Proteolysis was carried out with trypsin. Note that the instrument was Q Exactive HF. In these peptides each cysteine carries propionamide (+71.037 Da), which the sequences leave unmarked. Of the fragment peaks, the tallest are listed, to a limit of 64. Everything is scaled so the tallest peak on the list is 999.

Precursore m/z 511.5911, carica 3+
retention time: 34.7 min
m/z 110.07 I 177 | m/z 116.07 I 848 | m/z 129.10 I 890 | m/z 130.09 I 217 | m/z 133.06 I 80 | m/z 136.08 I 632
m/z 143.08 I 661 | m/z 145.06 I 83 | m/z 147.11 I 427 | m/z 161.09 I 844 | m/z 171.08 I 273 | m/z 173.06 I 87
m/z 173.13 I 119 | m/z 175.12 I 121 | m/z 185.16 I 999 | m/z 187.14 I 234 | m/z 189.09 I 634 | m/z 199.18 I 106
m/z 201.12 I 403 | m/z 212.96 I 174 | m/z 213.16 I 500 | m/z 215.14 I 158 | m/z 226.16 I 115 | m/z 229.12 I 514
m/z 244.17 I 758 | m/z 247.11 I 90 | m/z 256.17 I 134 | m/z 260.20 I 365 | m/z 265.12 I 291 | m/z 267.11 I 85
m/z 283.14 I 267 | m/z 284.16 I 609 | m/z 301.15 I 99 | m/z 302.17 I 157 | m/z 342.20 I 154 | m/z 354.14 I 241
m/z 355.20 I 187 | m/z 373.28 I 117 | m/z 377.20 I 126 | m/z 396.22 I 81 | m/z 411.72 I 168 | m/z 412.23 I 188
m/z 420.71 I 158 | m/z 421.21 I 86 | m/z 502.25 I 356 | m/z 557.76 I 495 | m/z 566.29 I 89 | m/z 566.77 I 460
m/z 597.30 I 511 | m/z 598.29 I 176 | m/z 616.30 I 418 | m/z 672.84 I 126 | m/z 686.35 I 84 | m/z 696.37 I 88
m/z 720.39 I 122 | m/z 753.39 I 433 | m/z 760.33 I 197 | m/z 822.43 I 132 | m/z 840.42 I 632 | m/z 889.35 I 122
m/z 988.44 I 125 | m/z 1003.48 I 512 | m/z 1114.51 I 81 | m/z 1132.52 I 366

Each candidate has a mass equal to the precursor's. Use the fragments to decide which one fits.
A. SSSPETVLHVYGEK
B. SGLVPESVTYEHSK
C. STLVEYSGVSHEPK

Answer: C
Matched b and y fragment ions: 1 for A, 2 for B and 16 for C.

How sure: confident, 99%
Fragment assignments: {"Imm-H": 110.07, "y1-H2O": 129.10, "y1-NH3": 130.09, "Imm-Y": 136.08, "SG internal": 145.06, "y1": 147.11, "a2": 161.09, "b2-H2O": 171.08, "LV-CO internal": 185.16, "TL-CO internal": 187.14, "b2": 189.09, "VE-CO internal": 201.12, "LV internal": 213.16, "TL internal": 215.14, "y2-H2O": 226.16, "VE internal": 229.12, "y2": 244.17, "HE internal": 267.11, "b3-H2O": 284.16, "b3": 302.17, "LVE internal": 342.20, "SHE internal": 354.14, "y3-H2O": 355.20, "y7²⁺": 377.20, "y8²⁺": 420.71, "y9²⁺": 502.25, "y10-H2O²⁺": 557.76, "y10²⁺": 566.77, "y5": 597.30, "y11²⁺": 616.30, "y12²⁺": 672.84, "y6": 696.37, "y7": 753.39, "y8": 840.42, "y9": 1003.48, "y10-H2O": 1114.51, "y10": 1132.52}